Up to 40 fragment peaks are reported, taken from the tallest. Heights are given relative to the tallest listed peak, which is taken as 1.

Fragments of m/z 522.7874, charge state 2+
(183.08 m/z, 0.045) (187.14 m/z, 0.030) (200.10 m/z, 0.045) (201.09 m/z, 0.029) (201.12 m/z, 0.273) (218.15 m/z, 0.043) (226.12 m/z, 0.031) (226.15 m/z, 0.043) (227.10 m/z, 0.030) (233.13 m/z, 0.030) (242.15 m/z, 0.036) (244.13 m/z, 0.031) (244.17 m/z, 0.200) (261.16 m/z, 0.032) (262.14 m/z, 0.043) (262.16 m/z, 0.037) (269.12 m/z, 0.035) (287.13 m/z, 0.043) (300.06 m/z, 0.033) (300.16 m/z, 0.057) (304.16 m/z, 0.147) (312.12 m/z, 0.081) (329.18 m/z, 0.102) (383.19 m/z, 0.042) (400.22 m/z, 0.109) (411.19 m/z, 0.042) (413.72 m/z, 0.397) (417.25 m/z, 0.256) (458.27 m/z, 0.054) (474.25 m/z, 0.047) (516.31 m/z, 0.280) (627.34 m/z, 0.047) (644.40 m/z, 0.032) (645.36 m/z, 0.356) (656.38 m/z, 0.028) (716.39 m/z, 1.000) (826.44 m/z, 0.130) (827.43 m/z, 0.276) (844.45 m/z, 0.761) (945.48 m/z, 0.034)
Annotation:
716.39 y6
844.45 y7
413.72 y7-H2O++
645.36 y5
516.31 y4
827.43 y7-NH3
201.12 b2
417.25 y3
304.16 y2
826.44 y7-H2O
400.22 b4
329.18 b3
300.16 int AEV
627.34 y5-H2O
183.08 int AE-H2O
200.10 int QA
287.13 y2-NH3
383.19 b4-NH3
242.15 int LQ
201.09 int AE
Candidate peptides:
* SLQAEVLER (99%)
Modifications: none | Elemental formula: C44H77N13O16 | Calculated mass: 1043.5611 Da | Explained intensity: 83% | Bond coverage: 6 of 8 | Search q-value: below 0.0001 | From protein: Dihydrofolate synthase/folylpolyglutamate synthase (folC, Q8KFQ9) | Species: Chlorobaculum tepidum | Precursor neutral mass: 1043.560 Da | Order not fixed by the main ion series: S1-L2, E8-R9

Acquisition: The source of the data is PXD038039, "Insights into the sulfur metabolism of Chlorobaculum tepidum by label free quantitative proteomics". This sample is of Chlorobaculum tepidum TLS origin. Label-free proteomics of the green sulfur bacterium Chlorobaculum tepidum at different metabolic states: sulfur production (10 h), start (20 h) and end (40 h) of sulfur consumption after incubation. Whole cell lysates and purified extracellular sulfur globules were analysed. Experimental condition: material: whole cell lysate; time: 40 hours post incubation. Proteins were digested with trypsin. Fragmented using HCD.